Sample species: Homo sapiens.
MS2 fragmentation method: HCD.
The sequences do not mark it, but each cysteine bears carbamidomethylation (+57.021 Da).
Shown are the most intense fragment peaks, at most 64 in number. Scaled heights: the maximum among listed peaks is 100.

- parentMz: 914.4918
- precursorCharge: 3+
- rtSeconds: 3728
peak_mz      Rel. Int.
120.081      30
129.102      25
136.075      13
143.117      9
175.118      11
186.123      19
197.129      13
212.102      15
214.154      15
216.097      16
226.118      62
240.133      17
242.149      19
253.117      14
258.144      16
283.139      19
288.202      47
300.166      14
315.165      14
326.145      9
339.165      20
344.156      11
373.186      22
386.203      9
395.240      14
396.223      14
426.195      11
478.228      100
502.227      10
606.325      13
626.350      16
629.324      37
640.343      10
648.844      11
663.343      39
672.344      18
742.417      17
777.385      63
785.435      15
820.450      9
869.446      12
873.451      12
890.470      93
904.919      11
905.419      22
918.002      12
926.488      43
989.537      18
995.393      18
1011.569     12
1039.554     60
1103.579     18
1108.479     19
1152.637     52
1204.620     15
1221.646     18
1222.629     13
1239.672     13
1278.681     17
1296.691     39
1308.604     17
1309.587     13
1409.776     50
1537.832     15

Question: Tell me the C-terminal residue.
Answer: S = serine.

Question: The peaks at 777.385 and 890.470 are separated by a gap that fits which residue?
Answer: The peaks are 113.085 apart, matching leucine or isoleucine (L/I) with residue mass 113.084.

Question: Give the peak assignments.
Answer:
mz,ion
253.117,y2
478.228,y4
606.325,y5
663.343,y6
777.385,y7
890.470,y8
989.537,y9
1103.579,y10
1204.620,y11
258.144,b3
869.446,b8
1039.554,b10
1152.637,b11
1239.672,b12
1296.691,b13
648.844,b13++
1409.776,b14
1537.832,b15
873.451,y8-NH3
240.133,b3-H2O
1278.681,b13-H2O
186.123,int. GK
214.154,int. IQ-CO
216.097,int. TN
226.118,int. PQ
242.149,int. IQ
300.166,int. NGK
315.165,int. TNV
326.145,int. QTN-H2O
344.156,int. QTN
373.186,int. PQF
386.203,int. SGIQ
120.081,imm(F)

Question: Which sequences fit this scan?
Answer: GSLFLVDHGILSGIQTNVINGKPQFS (firm, 99%)